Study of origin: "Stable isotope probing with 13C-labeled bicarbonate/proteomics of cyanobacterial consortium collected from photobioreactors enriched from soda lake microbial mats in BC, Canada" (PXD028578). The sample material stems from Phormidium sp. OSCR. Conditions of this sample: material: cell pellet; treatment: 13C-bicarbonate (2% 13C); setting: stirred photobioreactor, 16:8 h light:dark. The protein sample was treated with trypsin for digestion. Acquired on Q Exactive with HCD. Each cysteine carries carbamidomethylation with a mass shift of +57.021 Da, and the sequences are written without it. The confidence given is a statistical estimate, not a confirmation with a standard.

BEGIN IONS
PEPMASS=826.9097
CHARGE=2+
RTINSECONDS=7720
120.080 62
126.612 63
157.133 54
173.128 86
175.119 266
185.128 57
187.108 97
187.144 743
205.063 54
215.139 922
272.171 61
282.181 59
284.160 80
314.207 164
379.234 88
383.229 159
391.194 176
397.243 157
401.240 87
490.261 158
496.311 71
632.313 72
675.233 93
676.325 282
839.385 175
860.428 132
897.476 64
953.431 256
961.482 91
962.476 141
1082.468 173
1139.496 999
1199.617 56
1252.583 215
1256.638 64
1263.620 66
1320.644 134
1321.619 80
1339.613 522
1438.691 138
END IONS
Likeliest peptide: TLVSLGENYGEVTDR
Probability correct: 0.99
Next best: none
PTMs: none; Formula: C70H113N19O27; Theoretical neutral mass: 1651.8053 Da; Mass error: -0.3 ppm; Order not fixed by the main ion series: T1-L2, G10-E11, T13-D14
Peak assignments:
y1 175.119
int. VS 187.108
a2 187.144
b2 215.139
b3 314.207
b4-H2O 383.229
y3 391.194
b4 401.240
y4 490.261
b5-H2O 496.311
y6 676.325
y7 839.385
y8 953.431
y9 1082.468
y10 1139.496
y11 1252.583
y12 1339.613
y13 1438.691